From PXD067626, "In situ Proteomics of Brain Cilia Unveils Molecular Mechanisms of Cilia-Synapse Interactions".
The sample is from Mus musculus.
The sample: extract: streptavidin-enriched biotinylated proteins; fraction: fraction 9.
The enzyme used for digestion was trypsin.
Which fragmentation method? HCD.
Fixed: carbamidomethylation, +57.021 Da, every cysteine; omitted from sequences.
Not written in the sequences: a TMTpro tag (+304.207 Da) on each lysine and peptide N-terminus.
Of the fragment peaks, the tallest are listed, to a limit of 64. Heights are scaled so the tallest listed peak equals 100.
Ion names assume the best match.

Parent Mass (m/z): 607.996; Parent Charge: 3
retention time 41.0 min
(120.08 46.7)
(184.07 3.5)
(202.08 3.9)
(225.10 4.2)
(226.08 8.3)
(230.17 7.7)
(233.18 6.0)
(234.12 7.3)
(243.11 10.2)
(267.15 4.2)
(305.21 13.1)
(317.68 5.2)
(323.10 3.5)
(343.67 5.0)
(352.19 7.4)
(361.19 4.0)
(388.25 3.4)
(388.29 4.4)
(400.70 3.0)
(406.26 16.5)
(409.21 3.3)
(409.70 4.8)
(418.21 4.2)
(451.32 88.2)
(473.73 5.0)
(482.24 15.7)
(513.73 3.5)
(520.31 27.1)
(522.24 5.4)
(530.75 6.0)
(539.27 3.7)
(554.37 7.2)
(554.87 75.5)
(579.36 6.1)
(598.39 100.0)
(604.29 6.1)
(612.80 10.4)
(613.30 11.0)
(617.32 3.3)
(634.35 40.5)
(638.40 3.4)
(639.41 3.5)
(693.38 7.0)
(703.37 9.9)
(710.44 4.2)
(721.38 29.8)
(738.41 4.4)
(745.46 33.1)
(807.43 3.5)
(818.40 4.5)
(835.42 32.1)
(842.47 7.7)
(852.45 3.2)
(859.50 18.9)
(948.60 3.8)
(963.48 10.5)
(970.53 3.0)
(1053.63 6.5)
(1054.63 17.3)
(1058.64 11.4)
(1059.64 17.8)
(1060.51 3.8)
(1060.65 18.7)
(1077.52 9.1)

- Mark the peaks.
  120.08 → immonium F
184.07 → internal NS-H2O
202.08 → internal NS
243.11 → internal NQ
305.21 → whole tag
406.26 → b(1)
451.32 → y(1)
520.31 → b(2)
598.39 → y(2)
617.32 → b(3)-NH3
634.35 → b(3)
693.38 → a(4)
703.37 → b(4)-H2O
721.38 → b(4)
745.46 → y(3)
807.43 → a(5)
818.40 → b(5)-NH3
835.42 → b(5)
842.47 → y(4)-NH3
859.50 → y(4)
963.48 → b(6)
970.53 → y(5)-NH3
1060.51 → b(7)-NH3
1077.52 → b(7)

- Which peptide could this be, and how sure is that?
  TNNSNQNFFK (very high, 99%)

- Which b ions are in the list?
  b1, b2, b3, b4, b5, b6 and b7.

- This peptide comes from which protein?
  General vesicular transport factor p115 (Uso1, Q9Z1Z0), residues 242 to 251.

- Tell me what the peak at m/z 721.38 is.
  m/z 721.38 is assigned as b(4), that is, the first 4 residues (TNNS), charge 1+.